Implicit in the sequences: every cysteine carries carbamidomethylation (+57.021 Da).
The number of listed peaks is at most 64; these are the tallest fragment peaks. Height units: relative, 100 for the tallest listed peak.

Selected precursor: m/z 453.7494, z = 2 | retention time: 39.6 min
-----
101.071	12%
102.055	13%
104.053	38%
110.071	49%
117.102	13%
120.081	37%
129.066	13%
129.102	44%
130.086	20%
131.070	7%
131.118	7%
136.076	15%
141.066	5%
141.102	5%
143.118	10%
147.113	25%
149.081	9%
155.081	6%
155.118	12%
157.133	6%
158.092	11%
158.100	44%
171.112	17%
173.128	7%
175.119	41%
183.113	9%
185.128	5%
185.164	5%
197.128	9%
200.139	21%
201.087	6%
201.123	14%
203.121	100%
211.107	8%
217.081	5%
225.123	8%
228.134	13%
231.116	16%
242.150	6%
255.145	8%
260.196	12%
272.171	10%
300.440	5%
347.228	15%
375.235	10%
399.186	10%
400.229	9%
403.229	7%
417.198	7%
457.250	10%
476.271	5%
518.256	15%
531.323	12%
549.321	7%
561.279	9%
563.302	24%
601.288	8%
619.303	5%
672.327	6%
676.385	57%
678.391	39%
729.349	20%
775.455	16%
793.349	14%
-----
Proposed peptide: MVLSESLK, confident
Modifications: none; Theoretical neutral mass: 905.4892 Da; Share of listed intensity explained: 38%; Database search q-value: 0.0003; Species: Mus musculus; Precursor neutral mass: 905.484 Da
Peaks accounted for:
-----
101.071	12% [unassigned]
102.055	13% [E immonium]
104.053	38% [M immonium]
110.071	49% [unassigned]
117.102	13% [unassigned]
120.081	37% [unassigned]
129.066	13% [unassigned]
129.102	44% [y1-H2O+]
130.086	20% [y1-NH3+]
131.070	7% [unassigned]
131.118	7% [unassigned]
136.076	15% [unassigned]
141.066	5% [unassigned]
141.102	5% [unassigned]
143.118	10% [unassigned]
147.113	25% [y1+]
149.081	9% [unassigned]
155.081	6% [unassigned]
155.118	12% [unassigned]
157.133	6% [unassigned]
158.092	11% [unassigned]
158.100	44% [unassigned]
171.112	17% [unassigned]
173.128	7% [unassigned]
175.119	41% [unassigned]
183.113	9% [unassigned]
185.128	5% [unassigned]
185.164	5% [unassigned]
197.128	9% [unassigned]
200.139	21% [unassigned]
201.087	6% [unassigned]
201.123	14% [unassigned]
203.121	100% [a2+]
211.107	8% [unassigned]
217.081	5% [unassigned]
225.123	8% [unassigned]
228.134	13% [unassigned]
231.116	16% [b2+]
242.150	6% [unassigned]
255.145	8% [unassigned]
260.196	12% [y2+]
272.171	10% [unassigned]
300.440	5% [unassigned]
347.228	15% [y3+]
375.235	10% [unassigned]
399.186	10% [unassigned]
400.229	9% [unassigned]
403.229	7% [unassigned]
417.198	7% [int LSES]
457.250	10% [unassigned]
476.271	5% [y4+]
518.256	15% [unassigned]
531.323	12% [unassigned]
549.321	7% [unassigned]
561.279	9% [unassigned]
563.302	24% [y5+]
601.288	8% [unassigned]
619.303	5% [unassigned]
672.327	6% [unassigned]
676.385	57% [y6+]
678.391	39% [unassigned]
729.349	20% [unassigned]
775.455	16% [y7+]
793.349	14% [unassigned]
-----

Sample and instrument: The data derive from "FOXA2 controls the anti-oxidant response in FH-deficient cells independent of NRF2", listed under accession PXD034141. Sampled organism(s): Mus musculus. The enzyme used for digestion was trypsin. Run on Q Exactive HF, fragmented with HCD.